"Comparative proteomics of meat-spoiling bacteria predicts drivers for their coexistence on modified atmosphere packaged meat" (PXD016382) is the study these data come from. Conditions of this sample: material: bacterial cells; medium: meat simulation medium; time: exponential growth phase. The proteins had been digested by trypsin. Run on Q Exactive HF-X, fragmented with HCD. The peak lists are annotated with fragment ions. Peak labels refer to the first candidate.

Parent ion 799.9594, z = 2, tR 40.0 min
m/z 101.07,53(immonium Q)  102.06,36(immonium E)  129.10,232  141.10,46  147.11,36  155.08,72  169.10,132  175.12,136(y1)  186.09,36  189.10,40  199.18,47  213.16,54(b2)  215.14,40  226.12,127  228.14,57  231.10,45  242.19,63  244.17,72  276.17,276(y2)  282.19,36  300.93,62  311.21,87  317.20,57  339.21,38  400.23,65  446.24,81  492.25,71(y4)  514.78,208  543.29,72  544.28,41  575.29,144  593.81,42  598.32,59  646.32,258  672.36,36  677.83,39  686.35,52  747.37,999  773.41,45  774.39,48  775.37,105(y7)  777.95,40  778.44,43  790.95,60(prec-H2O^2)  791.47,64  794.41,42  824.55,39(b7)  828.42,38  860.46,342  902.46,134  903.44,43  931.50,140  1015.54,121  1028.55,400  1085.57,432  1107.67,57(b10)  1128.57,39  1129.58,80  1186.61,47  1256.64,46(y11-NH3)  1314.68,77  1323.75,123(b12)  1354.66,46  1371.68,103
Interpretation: VLLTIQRPGESETR
Posterior probability: 0.90
Mods: none; Monoisotopic mass: 1597.8788 Da; Mass error: +15.9 ppm; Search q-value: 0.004; Order not shown by the fragments: V1-L2, L3-R7, P8-E10, S11-E12
Further peaks fit a co-eluting peptide: LKATEETEINGQGPAITAEEAAR, 3+, precursor 800.42. Ions: b2 242.19, y3 317.20, y4 446.24, y5 575.29, y6 646.32, b6 672.36, y7 747.37, b7 773.41, y8 860.46, b8 902.46, y9 931.50, b9 1015.54, y10 1028.55, y11 1085.57, b11 1186.61